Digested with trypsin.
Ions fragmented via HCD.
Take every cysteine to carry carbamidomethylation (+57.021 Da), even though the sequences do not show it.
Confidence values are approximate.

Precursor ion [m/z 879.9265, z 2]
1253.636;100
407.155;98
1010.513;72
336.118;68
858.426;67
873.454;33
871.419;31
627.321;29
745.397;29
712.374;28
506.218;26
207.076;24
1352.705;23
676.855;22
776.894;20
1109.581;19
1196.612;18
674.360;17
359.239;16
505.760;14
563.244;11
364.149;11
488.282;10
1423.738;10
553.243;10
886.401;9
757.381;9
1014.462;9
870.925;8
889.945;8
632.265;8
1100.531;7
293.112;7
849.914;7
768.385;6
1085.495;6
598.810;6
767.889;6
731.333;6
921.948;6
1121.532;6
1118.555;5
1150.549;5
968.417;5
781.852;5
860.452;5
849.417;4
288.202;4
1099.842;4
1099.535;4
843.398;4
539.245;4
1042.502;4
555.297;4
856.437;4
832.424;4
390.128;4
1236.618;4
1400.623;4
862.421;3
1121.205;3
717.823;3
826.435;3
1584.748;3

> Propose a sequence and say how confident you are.
[Carbamyl]-YEAVGSVHQAWEAIR, 0.99

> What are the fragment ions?
207.076: b1+, 288.202: y2+, 336.118: b2+, 359.239: y3+, 407.155: b3+, 488.282: y4+, 505.760: y8++, 506.218: b4+, 555.297: y9++, 563.244: b5+, 598.810: y10++, 627.321: y11++, 632.265: b6-H2O+, 674.360: y5+, 676.855: y12++, 712.374: y13++, 731.333: b7-H2O+, 745.397: y6+, 767.889: y14-H2O++, 768.385: y14-NH3++, 776.894: y14++, 870.925: prec-H2O++, 871.419: prec-NH3++, 873.454: y7+, 886.401: b8+, 1010.513: y8+, 1014.462: b9+, 1085.495: b10+, 1109.581: y9+, 1196.612: y10+, 1236.618: y11-NH3+, 1253.636: y11+, 1352.705: y12+, 1400.623: b12+, 1423.738: y13+, 1584.748: b14+

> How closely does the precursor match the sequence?
The expected m/z is 879.9315, making the error -5.7 ppm.

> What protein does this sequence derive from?
Methylthioribose-1-phosphate isomerase (MRI1, Q9BV20), residues 27 to 41.

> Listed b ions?
b1, b2, b3, b4, b5, b8, b9, b10, b12 and b14.